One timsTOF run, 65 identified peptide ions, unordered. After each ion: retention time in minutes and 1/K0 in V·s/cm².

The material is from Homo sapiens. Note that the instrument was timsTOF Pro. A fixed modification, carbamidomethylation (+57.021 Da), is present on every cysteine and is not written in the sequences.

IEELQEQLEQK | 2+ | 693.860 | 42.7 min | 0.982
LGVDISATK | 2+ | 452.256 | 38.9 min | 0.790
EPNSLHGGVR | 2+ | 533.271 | 13.6 min | 0.855
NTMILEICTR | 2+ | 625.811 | 56.9 min | 0.945
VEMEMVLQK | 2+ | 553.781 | 49.3 min | 0.884
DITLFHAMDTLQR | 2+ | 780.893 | 73.2 min | 1.054
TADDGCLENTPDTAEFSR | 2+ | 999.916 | 47.8 min | 1.143
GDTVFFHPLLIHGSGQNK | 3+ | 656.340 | 56.5 min | 0.928
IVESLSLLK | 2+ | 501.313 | 58.9 min | 0.867
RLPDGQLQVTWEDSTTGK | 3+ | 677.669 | 53.9 min | 0.868
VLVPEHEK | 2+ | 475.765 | 18.4 min | 0.843
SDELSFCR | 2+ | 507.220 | 37.3 min | 0.847
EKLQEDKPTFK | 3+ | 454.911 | 22.3 min | 0.766
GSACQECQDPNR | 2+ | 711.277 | 8.7 min | 0.931
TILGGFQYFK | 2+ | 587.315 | 71.4 min | 0.910
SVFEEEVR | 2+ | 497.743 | 36.8 min | 0.842
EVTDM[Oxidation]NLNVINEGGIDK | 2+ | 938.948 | 55.4 min | 1.114
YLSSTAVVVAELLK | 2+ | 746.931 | 88.6 min | 1.050
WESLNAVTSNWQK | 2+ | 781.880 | 62.1 min | 1.028
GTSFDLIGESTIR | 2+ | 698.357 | 65.2 min | 0.994
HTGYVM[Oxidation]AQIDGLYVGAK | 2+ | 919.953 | 54.0 min | 1.156
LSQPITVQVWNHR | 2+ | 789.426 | 52.0 min | 1.092
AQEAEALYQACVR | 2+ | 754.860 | 42.9 min | 1.013
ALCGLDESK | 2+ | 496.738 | 28.2 min | 0.842
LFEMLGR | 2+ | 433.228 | 57.2 min | 0.781
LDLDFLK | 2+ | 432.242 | 73.1 min | 0.801
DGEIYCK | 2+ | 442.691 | 20.9 min | 0.793
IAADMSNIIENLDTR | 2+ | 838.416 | 76.3 min | 1.074
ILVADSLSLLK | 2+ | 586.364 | 77.1 min | 0.928
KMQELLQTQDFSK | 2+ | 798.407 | 45.0 min | 1.045
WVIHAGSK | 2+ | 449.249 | 24.1 min | 0.804
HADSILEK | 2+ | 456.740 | 16.2 min | 0.850
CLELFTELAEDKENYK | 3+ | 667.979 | 70.7 min | 0.936
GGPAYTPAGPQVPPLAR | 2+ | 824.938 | 55.2 min | 1.062
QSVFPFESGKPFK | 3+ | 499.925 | 57.1 min | 0.838
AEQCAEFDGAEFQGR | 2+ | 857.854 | 44.5 min | 1.067
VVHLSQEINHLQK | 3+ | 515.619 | 33.2 min | 0.816
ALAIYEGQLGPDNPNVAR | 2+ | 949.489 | 60.5 min | 1.132
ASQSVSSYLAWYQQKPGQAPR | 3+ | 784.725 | 59.2 min | 0.995
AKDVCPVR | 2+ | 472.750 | 2.9 min | 0.801
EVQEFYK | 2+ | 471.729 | 30.8 min | 0.815
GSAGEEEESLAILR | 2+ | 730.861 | 55.2 min | 1.011
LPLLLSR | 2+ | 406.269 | 57.2 min | 0.792
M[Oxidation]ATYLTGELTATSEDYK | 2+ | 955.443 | 58.0 min | 1.123
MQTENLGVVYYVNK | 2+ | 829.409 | 58.8 min | 1.057
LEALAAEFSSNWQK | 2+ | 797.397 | 68.2 min | 1.038
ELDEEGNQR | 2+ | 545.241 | 14.4 min | 0.835
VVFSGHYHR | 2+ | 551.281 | 17.9 min | 0.893
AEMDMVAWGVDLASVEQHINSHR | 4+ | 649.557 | 86.8 min | 0.889
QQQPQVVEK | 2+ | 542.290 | 18.1 min | 0.878
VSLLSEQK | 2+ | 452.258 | 32.0 min | 0.806
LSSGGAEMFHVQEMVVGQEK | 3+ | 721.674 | 62.3 min | 0.899
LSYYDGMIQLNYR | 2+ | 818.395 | 71.4 min | 1.064
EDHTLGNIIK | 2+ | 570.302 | 37.5 min | 0.905
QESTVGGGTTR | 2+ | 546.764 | 3.3 min | 0.836
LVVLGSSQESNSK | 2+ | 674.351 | 34.0 min | 0.952
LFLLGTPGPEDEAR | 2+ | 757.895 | 69.8 min | 1.012
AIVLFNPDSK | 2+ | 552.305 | 55.7 min | 0.886
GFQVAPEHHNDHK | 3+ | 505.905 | 10.4 min | 0.775
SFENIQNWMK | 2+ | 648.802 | 64.0 min | 0.945
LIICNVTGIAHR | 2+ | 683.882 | 49.9 min | 1.016
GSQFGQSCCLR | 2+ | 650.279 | 29.9 min | 0.930
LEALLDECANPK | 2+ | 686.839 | 47.2 min | 1.000
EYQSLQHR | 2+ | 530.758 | 10.8 min | 0.840
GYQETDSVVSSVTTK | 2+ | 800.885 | 43.1 min | 1.047